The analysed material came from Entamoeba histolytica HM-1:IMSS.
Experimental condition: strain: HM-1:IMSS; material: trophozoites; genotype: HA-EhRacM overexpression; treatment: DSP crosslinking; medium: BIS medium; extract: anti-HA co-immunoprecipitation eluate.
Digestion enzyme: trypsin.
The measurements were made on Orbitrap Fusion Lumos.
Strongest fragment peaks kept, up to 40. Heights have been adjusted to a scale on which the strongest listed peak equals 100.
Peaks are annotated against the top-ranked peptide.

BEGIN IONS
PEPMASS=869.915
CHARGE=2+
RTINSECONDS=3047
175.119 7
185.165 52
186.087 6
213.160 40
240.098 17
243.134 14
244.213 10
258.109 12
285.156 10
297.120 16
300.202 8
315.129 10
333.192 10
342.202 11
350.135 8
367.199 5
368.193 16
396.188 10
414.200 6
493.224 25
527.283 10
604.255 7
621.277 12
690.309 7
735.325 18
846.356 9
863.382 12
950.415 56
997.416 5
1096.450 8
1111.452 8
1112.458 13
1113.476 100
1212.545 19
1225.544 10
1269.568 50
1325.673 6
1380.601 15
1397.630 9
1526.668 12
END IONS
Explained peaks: 185.165 = a2; 186.087 = int QG; 213.160 = b2; 240.098 = int EQ-H2O; 243.134 = int LE; 258.109 = int EQ; 285.156 = int QGV; 297.120 = int EQG-H2O; 315.129 = int EQG; 333.192 = y2; 342.202 = b3; 414.200 = int EQGV; 493.224 = y3; 527.283 = b5; 604.255 = y4-NH3; 621.277 = y4; 690.309 = y11-H2O++; 735.325 = y5; 846.356 = y6-NH3; 863.382 = y6; 950.415 = y7; 1096.450 = y8-NH3; 1113.476 = y8; 1212.545 = y9; 1269.568 = y10; 1380.601 = y11-NH3; 1397.630 = y11; 1526.668 = y12
Peptide candidates:
#1 VLEQGVYSQNQC[+57.0215]WK | confident, 99%
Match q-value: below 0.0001
Protein match: Uncharacterized protein (EHI_035430, C4LXX4)
Location: 1016-1029
Species: Entamoeba histolytica